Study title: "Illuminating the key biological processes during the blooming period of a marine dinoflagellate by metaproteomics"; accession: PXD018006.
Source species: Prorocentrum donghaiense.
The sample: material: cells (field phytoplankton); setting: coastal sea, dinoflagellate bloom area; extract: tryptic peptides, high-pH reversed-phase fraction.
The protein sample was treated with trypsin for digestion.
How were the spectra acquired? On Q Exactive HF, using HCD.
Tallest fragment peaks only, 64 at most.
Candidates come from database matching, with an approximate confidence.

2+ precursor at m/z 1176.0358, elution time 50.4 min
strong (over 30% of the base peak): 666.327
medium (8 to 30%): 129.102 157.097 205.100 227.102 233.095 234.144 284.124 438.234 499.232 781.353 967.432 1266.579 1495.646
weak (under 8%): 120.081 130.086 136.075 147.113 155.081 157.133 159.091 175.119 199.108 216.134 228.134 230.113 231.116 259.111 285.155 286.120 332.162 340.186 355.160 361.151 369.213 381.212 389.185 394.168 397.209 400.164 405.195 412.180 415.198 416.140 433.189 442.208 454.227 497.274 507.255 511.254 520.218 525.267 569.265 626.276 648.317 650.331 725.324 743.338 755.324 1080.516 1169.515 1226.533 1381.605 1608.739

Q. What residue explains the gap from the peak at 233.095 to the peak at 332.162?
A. For a gap of 99.067, the match is valine (V), with residue mass 99.068.

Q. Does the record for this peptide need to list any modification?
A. Yes. Modification entry: oxidation on M18.

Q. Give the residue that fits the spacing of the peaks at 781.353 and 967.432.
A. The observed gap, 186.079, agrees with the residue mass of tryptophan (W), 186.079.

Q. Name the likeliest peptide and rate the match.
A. TMVGAGPEINDGEIWDPM[Oxidation]GFAK (99%)

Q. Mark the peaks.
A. Imm-F (120.081), y1-18 (129.102), y1-17 (130.086), y1 (147.113), GP internal (155.081), VG internal (157.097), Imm-W (159.091), PE-28 internal (199.108), a2 (205.100), PE internal (227.102), IN internal (228.134), MV internal (231.116), b2 (233.095), GPE internal (284.124), VGAG internal (285.155), b3 (332.162), PEI internal (340.186), AGPE internal (355.160), b4 (389.185), GPEI internal (397.209), IWD internal (415.198), NDGE internal (416.140), b5-18 (442.208), PEIN internal (454.227), b6-18 (499.232), PM[Oxidation]GFA internal (520.218), PEINDG internal (626.276), y6 (666.327), b8-18 (725.324), b8 (743.338), y7 (781.353), y8 (967.432), y9 (1080.516), y11 (1266.579), y12 (1381.605), y13 (1495.646), y14 (1608.739)

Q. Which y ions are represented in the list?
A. y1, y6, y7, y8, y9, y11, y12, y13 and y14.

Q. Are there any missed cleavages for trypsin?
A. No missed sites.

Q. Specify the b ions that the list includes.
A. b2, b3, b4 and b8.

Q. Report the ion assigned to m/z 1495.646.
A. Assignment for m/z 1495.646: y13, i.e. the last 13 residues (NDGEIWDPMGFAK), charge 1+.